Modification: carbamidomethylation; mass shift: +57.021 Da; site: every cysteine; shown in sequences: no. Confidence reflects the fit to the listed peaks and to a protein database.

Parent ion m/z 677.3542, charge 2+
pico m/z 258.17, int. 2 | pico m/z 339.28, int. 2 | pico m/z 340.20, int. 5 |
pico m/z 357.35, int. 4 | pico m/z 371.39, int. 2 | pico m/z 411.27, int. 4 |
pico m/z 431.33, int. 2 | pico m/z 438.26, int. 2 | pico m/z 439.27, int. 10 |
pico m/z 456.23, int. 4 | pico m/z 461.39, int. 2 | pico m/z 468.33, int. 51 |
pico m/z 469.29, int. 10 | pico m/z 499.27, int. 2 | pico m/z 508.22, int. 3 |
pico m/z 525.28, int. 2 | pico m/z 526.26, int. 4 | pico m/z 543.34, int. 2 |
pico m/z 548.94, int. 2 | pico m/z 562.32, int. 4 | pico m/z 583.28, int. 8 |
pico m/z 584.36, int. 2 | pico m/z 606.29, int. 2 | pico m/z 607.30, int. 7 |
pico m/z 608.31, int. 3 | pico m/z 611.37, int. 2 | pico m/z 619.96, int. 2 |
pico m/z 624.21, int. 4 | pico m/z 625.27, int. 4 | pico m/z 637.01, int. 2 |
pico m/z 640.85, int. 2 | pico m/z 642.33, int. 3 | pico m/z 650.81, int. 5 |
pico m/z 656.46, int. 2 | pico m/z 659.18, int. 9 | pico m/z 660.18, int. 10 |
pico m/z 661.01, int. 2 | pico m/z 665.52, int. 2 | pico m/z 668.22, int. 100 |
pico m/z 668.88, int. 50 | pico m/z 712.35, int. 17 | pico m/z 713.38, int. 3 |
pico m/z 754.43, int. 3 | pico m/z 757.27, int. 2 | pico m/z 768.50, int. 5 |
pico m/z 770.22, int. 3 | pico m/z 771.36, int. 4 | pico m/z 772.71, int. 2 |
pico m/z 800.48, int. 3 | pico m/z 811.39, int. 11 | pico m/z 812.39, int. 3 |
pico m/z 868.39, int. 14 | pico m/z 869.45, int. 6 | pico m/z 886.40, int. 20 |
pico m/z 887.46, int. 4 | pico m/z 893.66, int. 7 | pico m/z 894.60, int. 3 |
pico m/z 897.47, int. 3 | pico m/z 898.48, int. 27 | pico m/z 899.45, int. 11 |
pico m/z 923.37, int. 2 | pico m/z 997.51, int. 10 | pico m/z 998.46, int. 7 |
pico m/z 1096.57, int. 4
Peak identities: [(339.28, "b3-H2O"), (340.20, "b3-NH3"), (438.26, "b4-H2O"), (439.27, "b4-NH3"), (456.23, "b4"), (468.33, "y4"), (469.29, "y4 M+1"), (499.27, "y9^2"), (525.28, "b5-H2O"), (526.26, "b5-NH3"), (548.94, "y10^2"), (583.28, "y5"), (584.36, "y5 M+1"), (642.33, "b6"), (668.22, "p-H2O^2"), (712.35, "y6"), (713.38, "y6 M+1"), (754.43, "b7-NH3"), (771.36, "b7"), (811.39, "y7"), (812.39, "y7 M+1"), (868.39, "b8-H2O"), (886.40, "b8"), (887.46, "b8 M+1"), (898.48, "y8"), (899.45, "y8 M+1"), (997.51, "y9"), (998.46, "y9 M+1"), (1096.57, "y10")]
Match: QEVVSVEDPPVR 99%
Modifications: none; Chemical formula: C58H96N16O21; Intensity explained: 67%; Backbone bonds with an ion: 7 of 11; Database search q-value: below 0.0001; Protein's organism: Magallana gigas

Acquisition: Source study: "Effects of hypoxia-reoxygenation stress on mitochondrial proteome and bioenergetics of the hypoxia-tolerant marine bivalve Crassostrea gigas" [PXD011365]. The specimen is from Magallana gigas. Cleavage enzyme: trypsin. Fragment m/z values are accurate only to about 0.5.